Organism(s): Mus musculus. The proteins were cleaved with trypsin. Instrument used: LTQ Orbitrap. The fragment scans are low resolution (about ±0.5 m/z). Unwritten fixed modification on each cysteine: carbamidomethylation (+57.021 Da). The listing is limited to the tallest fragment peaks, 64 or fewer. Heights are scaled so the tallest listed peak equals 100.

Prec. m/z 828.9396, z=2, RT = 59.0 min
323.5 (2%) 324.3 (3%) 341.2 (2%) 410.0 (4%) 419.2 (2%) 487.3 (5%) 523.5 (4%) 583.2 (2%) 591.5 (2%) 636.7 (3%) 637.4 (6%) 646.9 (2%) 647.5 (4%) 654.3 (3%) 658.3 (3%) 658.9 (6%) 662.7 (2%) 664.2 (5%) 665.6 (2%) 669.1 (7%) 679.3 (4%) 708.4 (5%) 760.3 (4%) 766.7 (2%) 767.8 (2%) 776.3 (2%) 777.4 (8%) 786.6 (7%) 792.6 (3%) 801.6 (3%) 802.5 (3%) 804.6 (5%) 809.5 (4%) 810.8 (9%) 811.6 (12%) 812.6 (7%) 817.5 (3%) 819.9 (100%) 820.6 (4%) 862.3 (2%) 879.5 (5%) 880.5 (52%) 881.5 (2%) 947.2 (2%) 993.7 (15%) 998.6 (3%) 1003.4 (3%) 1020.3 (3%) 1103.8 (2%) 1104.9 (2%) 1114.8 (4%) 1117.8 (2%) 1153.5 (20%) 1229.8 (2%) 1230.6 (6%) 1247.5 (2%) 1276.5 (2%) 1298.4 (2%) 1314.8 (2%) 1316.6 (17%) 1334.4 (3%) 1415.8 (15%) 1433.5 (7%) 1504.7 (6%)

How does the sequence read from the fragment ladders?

The precursor at m/z 828.9396, charge 2+, has a neutral mass of 1655.865 Da.

y series, read from the C-terminus, beginning at water plus a proton (19.018):
y ion 523.5: +504.5 = residues left unassigned
y ion 637.4: +113.9 = N
y ion 880.5: +243.1 = maybe D + K/Q, or E + N, or G + W, or R + S; order not shown
y ion 993.7: +113.2 = L/I
y ion 1153.5: +159.8 = C(+57.02)
y ion 1316.6: +163.1 = Y
y ion 1415.8: +99.2 = V
The last y ion falls 241.1 short of MH+, which corresponds to maybe K/Q + L/I; order not shown

Take a proton (1.007) as the start and read the b series from the N-terminus:
b ion 341.2: +340.2 = residues left unassigned
b ion 664.2: +323.0 = maybe C(+57.02) + Y, or H + W; order not shown
b ion 777.4: +113.2 = L/I
b ion 1020.3: +242.9 = maybe D + K/Q, or E + N, or G + W, or R + S; order not shown
b ion 1247.5: +227.2 = maybe A + R, or K/Q + V, or L/I + N; order not shown
b ion 1334.4: +86.9 = S
b ion 1433.5: +99.1 = V
b ion 1504.7: +71.2 = A
Mass difference, last b ion to MH+ minus H2O: 134.2 = residues left unassigned

Given the precursor mass, the b ion at 1247.5 and the y ion at 523.5 break bonds that are 113.1 apart: L/I

Together the steps give {241.1}VYCL{242.9}NLSVA{134.2}, with each open stretch written as its mass. Mass does not tell L from I, so L stands for either.

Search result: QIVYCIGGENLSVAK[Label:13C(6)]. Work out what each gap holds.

QI accounts for the 241.1 gap (calc. 241.143).
GGE accounts for the 242.9 gap (calc. 243.086).
K[Label:13C(6)] accounts for the 134.2 gap (calc. 134.115).
Whole peptide: calculated 1655.865 Da, measured 1655.865.

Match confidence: 99%
Peak assignments: 819.9 (p-18^2+); 880.5 (y9); 1153.5 (y11); 1316.6 (y12); 1415.8 (y13); 993.7 (y10); 777.4 (b6); 1433.5 (b13); 658.9 (y12^2+); 637.4 (y6); 1230.6 (b11-17); 1504.7 (b14); 664.2 (b5); 708.4 (y13^2+); 487.3 (b4-17); 760.3 (b6-17); 523.5 (y5); 817.5 (b7-17); 1003.4 (b9-17); 1020.3 (b9); 1334.4 (b12); 324.3 (b3-17); 862.3 (y9-18); 1247.5 (b11); 881.5 (y9 M+1); 341.2 (b3)